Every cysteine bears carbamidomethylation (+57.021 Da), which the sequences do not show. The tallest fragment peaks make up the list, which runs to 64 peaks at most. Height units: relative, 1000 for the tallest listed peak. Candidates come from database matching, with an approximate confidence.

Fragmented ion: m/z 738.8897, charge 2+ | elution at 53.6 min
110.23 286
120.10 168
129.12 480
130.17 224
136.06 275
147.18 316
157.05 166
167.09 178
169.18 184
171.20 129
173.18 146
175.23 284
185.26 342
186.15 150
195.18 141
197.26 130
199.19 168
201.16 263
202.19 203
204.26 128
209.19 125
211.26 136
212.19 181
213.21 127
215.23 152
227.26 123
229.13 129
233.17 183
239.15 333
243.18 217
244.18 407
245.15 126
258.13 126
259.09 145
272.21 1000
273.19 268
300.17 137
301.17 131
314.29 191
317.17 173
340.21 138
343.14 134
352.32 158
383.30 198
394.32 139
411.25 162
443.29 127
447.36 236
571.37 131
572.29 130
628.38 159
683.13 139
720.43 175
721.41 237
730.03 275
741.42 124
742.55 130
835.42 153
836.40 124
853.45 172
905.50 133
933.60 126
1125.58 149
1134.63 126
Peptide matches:
  [+26.0157]-QGQAVNPQPWLGR - toss-up, 40%
  anything else - toss-up, 60%
Observed mass: 1475.765 Da
Assigned peaks: 175.23 [y1], 628.38 [y5], 853.45 [y7], 212.19 [b2], 340.21 [b3], 411.25 [b4], 721.41 [b7], 215.23 [y2-NH3], 195.18 [b2-NH3], 394.32 [b4-NH3], 383.30 [a4], 730.03 [precursor-H2O(2+)]

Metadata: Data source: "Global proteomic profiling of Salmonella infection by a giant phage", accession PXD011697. Source species: Salmonella phage SPN3US. Recorded for this sample: material: cells; medium: M9CA medium with glucose. Digestion of the proteins employed trypsin. MS/MS acquired on Orbitrap Fusion Lumos. Fragment m/z values are accurate only to about 0.5.